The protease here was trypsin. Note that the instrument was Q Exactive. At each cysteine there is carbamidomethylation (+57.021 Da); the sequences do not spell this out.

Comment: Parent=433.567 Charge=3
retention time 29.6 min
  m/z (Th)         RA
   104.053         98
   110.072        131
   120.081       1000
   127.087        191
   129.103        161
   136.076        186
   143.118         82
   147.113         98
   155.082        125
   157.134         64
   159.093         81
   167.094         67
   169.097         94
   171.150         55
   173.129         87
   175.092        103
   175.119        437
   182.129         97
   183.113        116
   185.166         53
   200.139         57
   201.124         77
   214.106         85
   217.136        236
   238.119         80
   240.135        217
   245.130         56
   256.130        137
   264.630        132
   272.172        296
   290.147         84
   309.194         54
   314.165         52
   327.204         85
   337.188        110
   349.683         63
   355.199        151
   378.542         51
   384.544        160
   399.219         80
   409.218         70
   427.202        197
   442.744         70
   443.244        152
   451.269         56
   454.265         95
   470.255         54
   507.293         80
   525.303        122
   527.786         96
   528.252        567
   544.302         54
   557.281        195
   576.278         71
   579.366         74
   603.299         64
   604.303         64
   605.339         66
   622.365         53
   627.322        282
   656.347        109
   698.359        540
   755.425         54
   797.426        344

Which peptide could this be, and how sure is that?
1. FPGTVVAVTHDR [99%]

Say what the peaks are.
* 110.072 = Imm-H
* 120.081 = Imm-F
* 127.087 = internal PG-28
* 155.082 = internal PG
* 173.129 = internal TV-28
* 175.119 = y1
* 183.113 = internal TV-18
* 201.124 = internal TV
* 214.106 = y3^2
* 217.136 = a2
* 238.119 = internal PGT-18
* 245.130 = b2
* 256.130 = internal PGT
* 264.630 = y4^2
* 290.147 = y2
* 314.165 = y5^2
* 349.683 = y6^2
* 355.199 = internal PGTV
* 384.544 = y11^3
* 399.219 = y7^2
* 409.218 = internal AVTH
* 427.202 = y3
* 454.265 = internal PGTVV
* 525.303 = internal PGTVVA
* 527.786 = y10^2
* 528.252 = y4
* 627.322 = y5
* 698.359 = y6
* 797.426 = y7